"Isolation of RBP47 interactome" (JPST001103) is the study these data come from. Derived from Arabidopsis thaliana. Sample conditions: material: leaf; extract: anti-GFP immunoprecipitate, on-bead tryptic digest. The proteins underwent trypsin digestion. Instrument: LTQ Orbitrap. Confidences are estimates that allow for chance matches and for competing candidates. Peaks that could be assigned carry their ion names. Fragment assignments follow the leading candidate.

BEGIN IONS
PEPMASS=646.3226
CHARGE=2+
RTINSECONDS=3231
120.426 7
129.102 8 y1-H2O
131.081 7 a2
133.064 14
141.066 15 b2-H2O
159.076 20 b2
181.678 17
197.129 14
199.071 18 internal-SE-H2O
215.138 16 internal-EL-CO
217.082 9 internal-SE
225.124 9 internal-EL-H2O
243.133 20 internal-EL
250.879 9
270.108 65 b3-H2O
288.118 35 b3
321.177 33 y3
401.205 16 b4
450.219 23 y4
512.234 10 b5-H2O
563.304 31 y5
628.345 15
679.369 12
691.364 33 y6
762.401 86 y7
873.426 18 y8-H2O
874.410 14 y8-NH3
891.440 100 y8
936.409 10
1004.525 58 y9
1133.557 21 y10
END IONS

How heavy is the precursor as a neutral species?
Computed: 1290.631 Da. Method: (m/z − 1.00728) × 2.

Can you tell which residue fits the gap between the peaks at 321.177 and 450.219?
The spacing comes out at 129.042. That corresponds to glutamate (E), residue mass 129.043.

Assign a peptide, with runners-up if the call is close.
ASELEAQLESSK (confidence 99%)

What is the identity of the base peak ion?
The signal at m/z 891.440 is annotated y8: the last 8 residues (EAQLESSK), charge 1+.

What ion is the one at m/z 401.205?
m/z 401.205 is b4: the first 4 residues (ASEL), charge 1+.

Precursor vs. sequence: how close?
Calculation gives m/z 646.3224, hence an error of +0.2 ppm.

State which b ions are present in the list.
b2, b3 and b4.